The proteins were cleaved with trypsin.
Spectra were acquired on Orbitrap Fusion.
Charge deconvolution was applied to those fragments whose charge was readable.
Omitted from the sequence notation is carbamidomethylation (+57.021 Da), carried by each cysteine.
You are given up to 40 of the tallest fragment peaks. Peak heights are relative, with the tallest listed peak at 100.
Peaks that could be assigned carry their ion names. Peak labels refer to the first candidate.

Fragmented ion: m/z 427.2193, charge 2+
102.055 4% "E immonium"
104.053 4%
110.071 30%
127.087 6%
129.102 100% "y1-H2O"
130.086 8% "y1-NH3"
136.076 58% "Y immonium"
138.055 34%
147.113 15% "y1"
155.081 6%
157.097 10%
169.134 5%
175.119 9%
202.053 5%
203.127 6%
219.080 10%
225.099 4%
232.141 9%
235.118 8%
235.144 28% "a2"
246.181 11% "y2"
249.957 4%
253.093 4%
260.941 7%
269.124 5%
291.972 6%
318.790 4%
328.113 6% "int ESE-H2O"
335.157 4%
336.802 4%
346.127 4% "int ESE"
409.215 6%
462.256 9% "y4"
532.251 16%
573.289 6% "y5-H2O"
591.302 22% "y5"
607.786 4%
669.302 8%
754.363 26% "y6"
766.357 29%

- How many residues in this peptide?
  7 residues in total.

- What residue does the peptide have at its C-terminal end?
  Lysine [K].

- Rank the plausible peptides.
  VYESEVK
Confidence in the match: confident

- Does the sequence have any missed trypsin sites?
  None.

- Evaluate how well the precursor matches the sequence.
  Calculated m/z: 427.2187; error: +1.3 ppm.